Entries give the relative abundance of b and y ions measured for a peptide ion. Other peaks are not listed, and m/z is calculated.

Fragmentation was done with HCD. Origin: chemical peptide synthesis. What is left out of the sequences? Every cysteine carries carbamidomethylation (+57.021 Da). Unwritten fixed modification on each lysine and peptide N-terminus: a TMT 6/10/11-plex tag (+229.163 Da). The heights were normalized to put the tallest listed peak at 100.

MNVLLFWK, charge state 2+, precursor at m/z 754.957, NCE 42
  361.2107 <48> = b1
  376.2757 <81> = y1
  475.2536 <100> = b2
  562.3550 <59> = y2
  574.3220 <87> = b3
  687.4061 <83> = b4
  709.4235 <43> = y3
  800.4902 <52> = b5
  822.5075 <22> = y4
  935.5916 <12> = y5
  947.5586 <16> = b6
  1034.6600 <3> = y6
  1148.7029 <4> = y7

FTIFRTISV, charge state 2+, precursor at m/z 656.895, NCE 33
  118.0863 <7> = y1
  205.1183 <74> = y2
  377.2386 <86> = b1
  447.7736 <84> = b5^2+
  478.2863 <36> = b2
  498.2974 <47> = b6^2+
  554.8395 <73> = b7^2+
  575.3511 <14> = y5
  591.3704 <70> = b3
  598.3555 <100> = b8^2+
  722.4196 <29> = y6
  738.4388 <38> = b4
  835.5036 <24> = y7
  894.5399 <6> = b5
  936.5513 <76> = y8

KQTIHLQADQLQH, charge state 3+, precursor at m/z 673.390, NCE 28
  156.0768 <100> = y1
  284.1353 <10> = y2
  294.2177 <1> = b1^2+
  397.2194 <5> = y3
  408.7708 <5> = b3^2+
  465.3128 <13> = b4^2+
  525.2780 <5> = y4
  533.8423 <29> = b5^2+
  545.2755 <5> = y9^2+
  587.4281 <2> = b1
  590.3843 <19> = b6^2+
  640.3049 <2> = y5
  654.4136 <25> = b7^2+
  689.9322 <10> = b8^2+
  711.3420 <3> = y6
  715.4867 <1> = b2
  747.4457 <50> = b9^2+
  811.4749 <45> = b10^2+
  839.4006 <3> = y7
  868.0170 <38> = b11^2+
  929.6184 <5> = b4
  932.0463 <56> = b12^2+
  952.4847 <4> = y8
  1066.6774 <2> = b5
  1089.5436 <2> = y9
  1179.7614 <1> = b6